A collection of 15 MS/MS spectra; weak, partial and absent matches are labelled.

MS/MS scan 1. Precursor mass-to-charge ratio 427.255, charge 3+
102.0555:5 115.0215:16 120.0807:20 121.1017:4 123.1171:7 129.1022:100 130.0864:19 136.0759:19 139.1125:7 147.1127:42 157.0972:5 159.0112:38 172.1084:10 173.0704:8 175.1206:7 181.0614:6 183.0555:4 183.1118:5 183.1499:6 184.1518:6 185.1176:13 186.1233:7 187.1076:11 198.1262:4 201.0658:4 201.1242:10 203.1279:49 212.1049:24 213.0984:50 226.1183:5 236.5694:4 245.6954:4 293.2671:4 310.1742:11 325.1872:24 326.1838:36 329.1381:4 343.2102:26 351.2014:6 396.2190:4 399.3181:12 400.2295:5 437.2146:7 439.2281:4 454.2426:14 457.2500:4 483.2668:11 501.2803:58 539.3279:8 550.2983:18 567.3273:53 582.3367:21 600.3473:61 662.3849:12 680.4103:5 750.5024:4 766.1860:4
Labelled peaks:
343.2102 y3
172.1084 y3^2
501.2803 y5
600.3473 y6
454.2426 b4
567.3273 b5
680.4103 b6
326.1838 y3-17
483.2668 y5-18
582.3367 y6-18
226.1183 b2-17
437.2146 b4-17
550.2983 b5-17
539.3279 a5
325.1872 int PNI
439.2281 int NPNI
First choice: KNPNIIVGTPGR[Methyl]
Match confidence: speculative, 25%
Measured neutral mass: 1278.743 Da

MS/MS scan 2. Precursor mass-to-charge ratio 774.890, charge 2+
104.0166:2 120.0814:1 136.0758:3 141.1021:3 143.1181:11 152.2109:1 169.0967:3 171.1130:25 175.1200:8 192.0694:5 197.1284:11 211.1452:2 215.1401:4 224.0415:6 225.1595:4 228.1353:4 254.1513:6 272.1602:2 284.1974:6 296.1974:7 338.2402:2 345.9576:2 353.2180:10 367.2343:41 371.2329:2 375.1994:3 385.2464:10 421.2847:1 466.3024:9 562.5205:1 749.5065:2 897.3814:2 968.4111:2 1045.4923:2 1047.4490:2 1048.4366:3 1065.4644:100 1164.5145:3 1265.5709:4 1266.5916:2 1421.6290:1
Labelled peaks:
175.1200 y1
375.1994 y3
897.3814 y7
968.4111 y8
1065.4644 y9
1265.5709 y11
171.1130 b2
284.1974 b3
385.2464 b4
1047.4490 y9-18
1048.4366 y9-17
367.2343 b4-18
466.3024 b5-18
143.1181 a2
141.1021 int PA-28
169.0967 int PA
197.1284 int VP
215.1401 int IT
120.0814 imm. F
136.0758 imm. Y
First choice: AVITVPAYFN[Ammonia-loss]DAER
Match confidence: fair, 70%
Measured neutral mass: 1547.765 Da

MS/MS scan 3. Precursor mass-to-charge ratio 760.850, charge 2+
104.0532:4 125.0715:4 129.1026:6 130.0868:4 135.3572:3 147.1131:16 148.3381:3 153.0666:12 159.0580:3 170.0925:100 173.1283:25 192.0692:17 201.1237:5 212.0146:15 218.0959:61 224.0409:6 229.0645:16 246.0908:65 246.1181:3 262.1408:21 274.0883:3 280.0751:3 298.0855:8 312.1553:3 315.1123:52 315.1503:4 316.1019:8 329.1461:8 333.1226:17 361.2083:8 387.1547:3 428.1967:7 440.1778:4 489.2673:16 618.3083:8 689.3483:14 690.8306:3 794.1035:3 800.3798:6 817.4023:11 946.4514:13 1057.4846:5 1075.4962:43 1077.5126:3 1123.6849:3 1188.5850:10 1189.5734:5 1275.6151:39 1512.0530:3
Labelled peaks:
147.1131 y1
262.1408 y2
361.2083 y3
489.2673 y4
618.3083 y5
689.3483 y6
817.4023 y7
946.4514 y8
1075.4962 y9
1188.5850 y10
1275.6151 y11
246.0908 b2
333.1226 b3
129.1026 y1-18
130.0868 y1-17
800.3798 y7-17
1057.4846 y9-18
229.0645 b2-17
315.1123 b3-18
316.1019 b3-17
428.1967 b4-18
218.0959 a2
173.1283 int SI-28
201.1237 int SI
329.1461 int Q[Deamidated]QA
387.1547 int EQ[Deamidated]Q
104.0532 imm. M
First choice: NMSIEQ[Deamidated]QAEQVDK
Match confidence: firm, 98%
Elemental formula: C61H101N17O26S
Bond coverage: 11 of 12
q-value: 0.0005
Measured neutral mass: 1519.685 Da

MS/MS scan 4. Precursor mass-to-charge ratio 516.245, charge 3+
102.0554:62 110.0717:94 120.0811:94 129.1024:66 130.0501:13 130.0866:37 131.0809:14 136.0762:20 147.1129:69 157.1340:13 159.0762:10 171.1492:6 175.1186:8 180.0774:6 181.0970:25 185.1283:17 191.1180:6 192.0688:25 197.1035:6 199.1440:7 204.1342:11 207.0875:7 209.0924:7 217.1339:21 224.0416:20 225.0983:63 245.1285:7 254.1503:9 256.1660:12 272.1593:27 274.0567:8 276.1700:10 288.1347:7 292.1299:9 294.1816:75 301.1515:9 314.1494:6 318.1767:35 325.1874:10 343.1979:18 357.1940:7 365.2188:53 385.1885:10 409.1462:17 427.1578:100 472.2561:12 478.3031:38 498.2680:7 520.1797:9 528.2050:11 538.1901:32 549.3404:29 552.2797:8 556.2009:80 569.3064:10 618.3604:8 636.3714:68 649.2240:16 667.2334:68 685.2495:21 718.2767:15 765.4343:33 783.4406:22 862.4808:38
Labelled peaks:
147.1129 y1
294.1816 y2
365.2188 y3
478.3031 y4
549.3404 y5
636.3714 y6
783.4406 y7
225.0983 b2
427.1578 b4
556.2009 b5
667.2334 b6
129.1024 y1-18
130.0866 y1-17
276.1700 y2-18
618.3604 y6-18
765.4343 y7-18
862.4808 y8-18
552.2797 y10-17^2
207.0875 b2-18
409.1462 b4-18
538.1901 b5-18
649.2240 b6-18
197.1035 a2
528.2050 a5
131.0809 int SA-28
157.1340 int AL-28
159.0762 int SA
181.0970 int E[Dehydrated]P-28
185.1283 int AL
209.0924 int E[Dehydrated]P
217.1339 int PF-28
245.1285 int PF
254.1503 int SAL-18
256.1660 int ALA
272.1593 int SAL
343.1979 int SALA
102.0554 imm. E
110.0717 imm. H
120.0811 imm. F
First choice: HSSDEE[Dehydrated]PFSALAFK
Match confidence: tentative, 60%
Other candidates: HSSDE[Dehydrated]EPFSALAFK (speculative, 15%)
Localization is not certain.
Measured neutral mass: 1545.713 Da

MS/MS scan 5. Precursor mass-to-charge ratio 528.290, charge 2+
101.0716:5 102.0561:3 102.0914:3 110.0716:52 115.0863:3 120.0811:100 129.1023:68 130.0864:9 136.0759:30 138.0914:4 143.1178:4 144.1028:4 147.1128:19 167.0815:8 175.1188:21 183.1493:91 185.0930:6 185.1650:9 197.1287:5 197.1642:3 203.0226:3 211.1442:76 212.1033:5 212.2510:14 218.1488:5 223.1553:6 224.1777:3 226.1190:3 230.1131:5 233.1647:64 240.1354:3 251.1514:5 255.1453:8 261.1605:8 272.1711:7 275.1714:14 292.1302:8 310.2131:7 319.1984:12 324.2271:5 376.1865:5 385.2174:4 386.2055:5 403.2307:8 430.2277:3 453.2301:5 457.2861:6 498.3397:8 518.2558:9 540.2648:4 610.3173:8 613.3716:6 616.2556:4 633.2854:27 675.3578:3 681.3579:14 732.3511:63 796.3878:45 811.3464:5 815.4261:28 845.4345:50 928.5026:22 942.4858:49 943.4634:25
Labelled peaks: no assignments
First choice: unassigned
Measured neutral mass: 1054.565 Da

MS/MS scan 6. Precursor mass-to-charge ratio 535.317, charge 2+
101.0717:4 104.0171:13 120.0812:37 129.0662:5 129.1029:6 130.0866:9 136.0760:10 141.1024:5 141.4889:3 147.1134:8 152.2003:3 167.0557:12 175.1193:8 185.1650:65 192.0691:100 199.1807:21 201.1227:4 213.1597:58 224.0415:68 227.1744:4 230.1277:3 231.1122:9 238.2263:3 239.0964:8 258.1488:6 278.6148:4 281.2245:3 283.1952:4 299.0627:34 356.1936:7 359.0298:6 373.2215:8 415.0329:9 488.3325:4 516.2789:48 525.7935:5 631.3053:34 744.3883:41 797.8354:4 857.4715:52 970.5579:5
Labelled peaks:
175.1193 y1
373.2215 y3
516.2789 y4
631.3053 y5
744.3883 y6
857.4715 y7
970.5579 y8
213.1597 b2
356.1936 y3-17
185.1650 a2
199.1807 int LI-28
227.1744 int LI
First choice: VLILDE[Methyl]PTR
Match confidence: good, 90%
Elemental formula: C48H84N12O15
Bond coverage: 7 of 8
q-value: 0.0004
Measured neutral mass: 1068.619 Da

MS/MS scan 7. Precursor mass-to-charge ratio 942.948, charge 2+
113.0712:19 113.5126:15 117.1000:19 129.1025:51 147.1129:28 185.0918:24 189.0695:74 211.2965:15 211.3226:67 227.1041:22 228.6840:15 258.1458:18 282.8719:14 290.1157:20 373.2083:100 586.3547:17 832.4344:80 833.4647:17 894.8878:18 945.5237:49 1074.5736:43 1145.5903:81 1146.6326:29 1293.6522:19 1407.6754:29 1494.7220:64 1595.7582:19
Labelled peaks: no assignments
First choice: none found
Measured neutral mass: 1883.881 Da

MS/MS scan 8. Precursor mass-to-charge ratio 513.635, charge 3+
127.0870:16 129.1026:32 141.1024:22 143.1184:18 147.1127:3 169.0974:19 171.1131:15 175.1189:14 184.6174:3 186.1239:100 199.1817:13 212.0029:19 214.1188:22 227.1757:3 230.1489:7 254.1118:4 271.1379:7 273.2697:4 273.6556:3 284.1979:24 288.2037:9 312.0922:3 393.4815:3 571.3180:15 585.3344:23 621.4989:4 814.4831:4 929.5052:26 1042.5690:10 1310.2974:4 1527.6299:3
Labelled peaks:
175.1189 y1
288.2037 y2
585.3344 y5
814.4831 y7
929.5052 y8
214.1188 b2
271.1379 b3
254.1118 b3-17
186.1239 a2
143.1184 int GI-28
171.1131 int GI
199.1817 int IL-28
227.1757 int IL
230.1489 int TK
284.1979 int GIL
First choice: NVGILLDTKGPE[Methyl]IR
Match confidence: fair, 80%
Measured neutral mass: 1537.883 Da

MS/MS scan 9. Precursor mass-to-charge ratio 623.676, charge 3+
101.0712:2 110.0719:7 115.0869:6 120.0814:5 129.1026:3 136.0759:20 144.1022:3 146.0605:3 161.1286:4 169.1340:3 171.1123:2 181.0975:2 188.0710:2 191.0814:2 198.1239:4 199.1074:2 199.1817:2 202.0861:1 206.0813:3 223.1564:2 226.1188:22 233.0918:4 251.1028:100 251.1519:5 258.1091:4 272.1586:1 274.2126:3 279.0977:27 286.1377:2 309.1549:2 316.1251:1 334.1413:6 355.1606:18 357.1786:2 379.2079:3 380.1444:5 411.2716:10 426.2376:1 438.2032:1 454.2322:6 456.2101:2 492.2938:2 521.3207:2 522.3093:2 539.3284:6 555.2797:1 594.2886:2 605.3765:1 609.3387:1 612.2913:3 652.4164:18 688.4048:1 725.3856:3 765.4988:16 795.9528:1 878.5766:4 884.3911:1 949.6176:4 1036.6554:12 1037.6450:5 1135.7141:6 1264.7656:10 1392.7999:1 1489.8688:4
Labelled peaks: no assignments
First choice: no confident match
Measured neutral mass: 1868.006 Da

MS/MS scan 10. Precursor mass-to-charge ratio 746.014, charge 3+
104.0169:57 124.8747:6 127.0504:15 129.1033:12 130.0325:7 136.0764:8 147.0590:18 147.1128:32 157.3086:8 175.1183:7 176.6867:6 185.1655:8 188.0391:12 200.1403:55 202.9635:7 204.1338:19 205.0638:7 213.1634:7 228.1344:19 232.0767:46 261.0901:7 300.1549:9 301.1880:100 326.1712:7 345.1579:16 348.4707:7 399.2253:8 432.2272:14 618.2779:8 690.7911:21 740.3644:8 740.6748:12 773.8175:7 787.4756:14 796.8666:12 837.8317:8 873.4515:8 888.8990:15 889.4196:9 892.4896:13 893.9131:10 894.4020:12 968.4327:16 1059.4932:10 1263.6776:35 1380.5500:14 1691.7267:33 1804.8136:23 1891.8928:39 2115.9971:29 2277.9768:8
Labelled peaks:
147.1128 y1
204.1338 y2
301.1880 y3
432.2272 y4
873.4515 y9
690.7911 y13^2
796.8666 y15^2
1891.8928 y18
232.0767 b2
345.1579 b3
1691.7267 b16
1804.8136 b17
129.1033 y1-18
147.0590 a1
228.1344 int GIG
300.1549 int IGE
399.2253 int GEIV
First choice: C[Propionamide]GIGEIVIPENEPGSSIMPGK with a calcium ion in place of two protons (+37.947 Da) (unlocalised)
Match confidence: tentative, 40%
Measured neutral mass: 2235.020 Da

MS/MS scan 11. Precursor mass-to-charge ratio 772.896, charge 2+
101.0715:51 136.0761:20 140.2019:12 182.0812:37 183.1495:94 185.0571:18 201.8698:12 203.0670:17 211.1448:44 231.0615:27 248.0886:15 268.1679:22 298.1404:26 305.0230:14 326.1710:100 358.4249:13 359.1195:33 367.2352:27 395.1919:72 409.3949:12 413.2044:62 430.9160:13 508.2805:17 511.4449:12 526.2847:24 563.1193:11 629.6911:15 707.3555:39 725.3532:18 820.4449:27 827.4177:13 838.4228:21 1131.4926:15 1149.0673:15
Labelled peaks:
182.0812 y1
707.3555 y6
820.4449 y7
231.0615 b2
359.1195 b3
725.3532 b7
838.4228 b8
203.0670 a2
268.1679 int PIG
326.1710 int PID
367.2352 int PIGV
413.2044 int PIDS
526.2847 int PIDSI
101.0715 imm. Q
136.0761 imm. Y
First choice: DDQPIGVIPIDSIY
Match confidence: good, 85%
Elemental formula: C70H109N15O24
Bond coverage: 5 of 13
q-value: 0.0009
Measured neutral mass: 1543.777 Da
Specificity: one end was not made by the enzyme

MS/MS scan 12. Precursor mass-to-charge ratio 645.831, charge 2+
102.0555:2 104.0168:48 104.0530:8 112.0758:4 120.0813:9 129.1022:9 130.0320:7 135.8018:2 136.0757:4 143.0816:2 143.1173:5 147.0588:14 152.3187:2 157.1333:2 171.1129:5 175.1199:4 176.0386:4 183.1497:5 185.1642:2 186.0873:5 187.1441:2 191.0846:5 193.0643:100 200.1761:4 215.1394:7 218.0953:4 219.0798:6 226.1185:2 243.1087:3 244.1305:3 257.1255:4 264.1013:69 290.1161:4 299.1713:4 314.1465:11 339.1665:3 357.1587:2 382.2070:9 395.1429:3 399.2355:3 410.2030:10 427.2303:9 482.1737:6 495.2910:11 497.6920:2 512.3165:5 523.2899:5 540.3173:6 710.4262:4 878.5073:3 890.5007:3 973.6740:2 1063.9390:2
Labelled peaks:
193.0643 y1
264.1013 y2
395.1429 y3
482.1737 y4
171.1129 b2
427.2303 b5
540.3173 b6
710.4262 b8
339.1665 b4-17
410.2030 b5-17
523.2899 b6-17
878.5073 b10-18
143.1173 a2
399.2355 a5
512.3165 a6
186.0873 int AN
191.0846 int SM-28
219.0798 int SM
226.1185 int GVS-18
243.1087 int GAN
244.1305 int GVS
257.1255 int ANA
290.1161 int SMA
299.1713 int NAI
314.1465 int GANA
104.0530 imm. M
First choice: LGANAILGVSMAC[+71.0371]
Match confidence: good, 90%
Measured neutral mass: 1289.647 Da

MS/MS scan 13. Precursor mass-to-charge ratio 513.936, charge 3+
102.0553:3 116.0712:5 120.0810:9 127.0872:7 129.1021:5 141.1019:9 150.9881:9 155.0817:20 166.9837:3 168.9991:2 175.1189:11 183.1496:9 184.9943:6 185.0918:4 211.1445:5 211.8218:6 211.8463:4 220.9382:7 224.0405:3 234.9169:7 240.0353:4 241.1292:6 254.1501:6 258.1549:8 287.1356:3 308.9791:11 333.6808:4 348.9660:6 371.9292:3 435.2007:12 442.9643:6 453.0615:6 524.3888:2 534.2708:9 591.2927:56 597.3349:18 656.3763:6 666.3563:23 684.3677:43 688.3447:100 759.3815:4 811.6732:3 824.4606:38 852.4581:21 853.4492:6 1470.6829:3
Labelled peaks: no assignments
First choice: none found
Measured neutral mass: 1538.786 Da

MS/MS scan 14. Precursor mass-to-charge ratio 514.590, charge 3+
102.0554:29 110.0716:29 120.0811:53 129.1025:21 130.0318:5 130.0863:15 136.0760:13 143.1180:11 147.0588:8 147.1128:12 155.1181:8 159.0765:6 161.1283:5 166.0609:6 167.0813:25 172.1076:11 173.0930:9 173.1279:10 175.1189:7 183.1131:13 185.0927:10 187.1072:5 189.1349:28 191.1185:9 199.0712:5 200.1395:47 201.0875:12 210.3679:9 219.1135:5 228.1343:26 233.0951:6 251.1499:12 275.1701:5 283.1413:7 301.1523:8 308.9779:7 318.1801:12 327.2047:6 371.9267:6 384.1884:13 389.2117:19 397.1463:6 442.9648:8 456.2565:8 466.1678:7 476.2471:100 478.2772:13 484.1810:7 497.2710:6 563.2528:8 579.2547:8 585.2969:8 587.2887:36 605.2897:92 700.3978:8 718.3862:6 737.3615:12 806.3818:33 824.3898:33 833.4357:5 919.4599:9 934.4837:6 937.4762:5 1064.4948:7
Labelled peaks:
189.1349 y1
318.1801 y2
389.2117 y3
476.2471 y4
605.2897 y5
1064.4948 y10
228.1343 b2
478.2772 b4
737.3615 b7
824.3898 b8
937.4762 b9
172.1076 y1-17
301.1523 y2-17
806.3818 b8-18
919.4599 b9-18
200.1395 a2
159.0765 int SA
173.0930 int AE-28
201.0875 int AE
251.1499 int IH
397.1463 int HGSD
102.0554 imm. E
110.0716 imm. H
First choice: NIIHGSDSLESAER[Methyl]
Match confidence: tentative, 50%
Other candidates: NIIHGSDSLESAE[Methyl]R (tentative, 40%)
Localization is not certain.
Measured neutral mass: 1540.748 Da

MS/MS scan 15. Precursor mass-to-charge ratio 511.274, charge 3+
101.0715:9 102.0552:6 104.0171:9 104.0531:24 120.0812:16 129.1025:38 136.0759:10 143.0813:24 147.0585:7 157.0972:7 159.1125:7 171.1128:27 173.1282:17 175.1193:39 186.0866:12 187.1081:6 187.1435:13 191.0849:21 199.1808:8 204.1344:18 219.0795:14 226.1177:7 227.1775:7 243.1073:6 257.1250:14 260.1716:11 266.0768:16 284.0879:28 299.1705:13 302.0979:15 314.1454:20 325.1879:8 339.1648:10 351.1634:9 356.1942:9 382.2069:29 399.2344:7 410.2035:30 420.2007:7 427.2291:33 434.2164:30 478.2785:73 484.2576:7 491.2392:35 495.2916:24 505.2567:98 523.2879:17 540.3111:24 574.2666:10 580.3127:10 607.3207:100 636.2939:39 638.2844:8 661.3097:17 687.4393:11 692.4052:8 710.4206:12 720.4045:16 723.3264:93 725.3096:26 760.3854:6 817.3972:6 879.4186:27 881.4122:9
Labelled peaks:
260.1716 y2
434.2164 y3
505.2567 y4
636.2939 y5
723.3264 y6
879.4186 y8
171.1128 b2
356.1942 b4
427.2291 b5
540.3111 b6
710.4206 b8
339.1648 b4-17
410.2035 b5-17
523.2879 b6-17
692.4052 b8-18
399.2344 a5
243.1073 int GAN
257.1250 int ANA
299.1705 int NAI
314.1454 int GANA
104.0531 imm. M
First choice: LGANAILGVSMAC[+71.0371]AR[+14.0157]
Match confidence: speculative, 25%
Measured neutral mass: 1530.800 Da

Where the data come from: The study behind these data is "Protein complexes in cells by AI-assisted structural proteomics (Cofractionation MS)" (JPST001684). Species sampled: Bacillus subtilis subsp. subtilis str. 168. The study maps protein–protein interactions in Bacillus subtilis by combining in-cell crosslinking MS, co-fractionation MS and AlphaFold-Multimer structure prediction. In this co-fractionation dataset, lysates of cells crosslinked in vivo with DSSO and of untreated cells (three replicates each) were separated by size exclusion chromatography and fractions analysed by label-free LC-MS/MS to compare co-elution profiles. The digesting enzyme was trypsin. Data acquired on Q Exactive.